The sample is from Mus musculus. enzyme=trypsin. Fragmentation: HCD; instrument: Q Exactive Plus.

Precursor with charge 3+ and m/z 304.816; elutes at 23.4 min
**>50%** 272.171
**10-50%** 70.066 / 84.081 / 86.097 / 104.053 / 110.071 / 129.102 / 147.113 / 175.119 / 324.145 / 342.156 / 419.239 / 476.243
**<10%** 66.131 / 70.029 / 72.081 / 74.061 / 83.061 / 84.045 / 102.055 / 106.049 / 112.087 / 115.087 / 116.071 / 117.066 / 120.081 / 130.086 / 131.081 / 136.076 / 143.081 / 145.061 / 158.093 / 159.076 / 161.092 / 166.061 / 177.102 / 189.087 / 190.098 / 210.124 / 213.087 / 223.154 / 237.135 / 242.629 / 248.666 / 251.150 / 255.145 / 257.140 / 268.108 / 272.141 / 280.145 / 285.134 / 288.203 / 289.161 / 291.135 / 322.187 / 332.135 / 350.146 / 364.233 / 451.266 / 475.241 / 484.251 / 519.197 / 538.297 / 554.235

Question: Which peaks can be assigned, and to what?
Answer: y1 (175.12) | y2 (272.17) | y4 (484.25) | y4 2+ (242.63) | b2 (145.06) | y1-NH3 (158.09) | y2-NH3 (255.15) | a2 (117.07) | int PD (213.09) | int FH-CO (257.14) | int FH (285.13) | int GFH (342.16) | int HPD (350.15) | Imm-P (70.07) | Imm-H (110.07) | Imm-R-NH3 (112.09) | Imm-F (120.08)

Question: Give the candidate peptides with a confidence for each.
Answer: SGFHPDPR (95%)

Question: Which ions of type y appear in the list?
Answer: y1, y2 and y4.

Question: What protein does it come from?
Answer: Putative lipid scramblase CLPTM1 (Clptm1, Q8VBZ3), residues 173 to 180.

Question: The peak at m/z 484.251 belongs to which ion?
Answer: m/z 484.251 is identified as y4, representing the last 4 residues (PDPR), charge 1+.

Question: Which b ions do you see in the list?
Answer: b2.